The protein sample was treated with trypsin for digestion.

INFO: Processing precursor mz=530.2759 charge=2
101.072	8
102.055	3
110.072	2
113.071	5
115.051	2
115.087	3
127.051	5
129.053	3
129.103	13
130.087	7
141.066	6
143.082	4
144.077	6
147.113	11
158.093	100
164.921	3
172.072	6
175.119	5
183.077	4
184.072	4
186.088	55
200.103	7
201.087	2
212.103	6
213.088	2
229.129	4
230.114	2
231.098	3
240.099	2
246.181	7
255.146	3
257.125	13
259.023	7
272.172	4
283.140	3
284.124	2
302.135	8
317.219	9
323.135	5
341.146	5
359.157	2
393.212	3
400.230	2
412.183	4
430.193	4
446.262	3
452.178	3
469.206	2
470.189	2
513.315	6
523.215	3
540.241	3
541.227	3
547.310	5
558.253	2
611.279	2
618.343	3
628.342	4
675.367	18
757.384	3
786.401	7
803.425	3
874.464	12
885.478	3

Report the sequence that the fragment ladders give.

The precursor appears at m/z 530.2759 with charge 2+; its neutral mass is 1058.537 Da.

The y series is read from the C-terminus and starts from water plus a proton (19.018):
y1 147.113: +128.095 = K
y2 246.181: +99.068 = V
y3 317.219: +71.038 = A
y4 446.262: +129.043 = E
y5 547.310: +101.048 = T
y6 618.343: +71.033 = A
y7 675.367: +57.024 = G
y8 803.425: +128.058 = Q
y9 874.464: +71.039 = A
MH+ exceeds the last y ion by 185.08, corresponding to a gap that fits A + N, or G + Q (order open)

b series | from N-terminus | start H+ (1.007):
b1 115.051: +114.044 = G with the terminal +57.02
b2 186.088: +71.037 = A
b3 257.125: +71.037 = A

The matching peptide is [Carbamidomethyl]-GAAQGATEAVK; 1058.536 Da is its calculated mass.

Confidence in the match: strong
Annotation: 147.113: y_1 | 246.181: y_2 | 317.219: y_3 | 446.262: y_4 | 547.310: y_5 | 618.343: y_6 | 675.367: y_7 | 803.425: y_8 | 874.464: y_9 | 115.051: b_1 | 186.088: b_2 | 257.125: b_3 | 129.103: y_1-H2O | 130.087: y_1-NH3 | 786.401: y_8-NH3 | 393.212: y_8-H2O^2 | 158.093: a_2 | 229.129: a_3 | 115.087: int AA-CO | 143.082: int AA | 183.077: int EA-H2O | 200.103: int AQ | 201.087: int EA | 212.103: int GAT-H2O | 213.088: int TE-H2O | 230.114: int GAT | 231.098: int TE | 284.124: int ATE-H2O | 302.135: int ATE | 359.157: int GATE | 101.072: imm(Q) | 102.055: imm(E)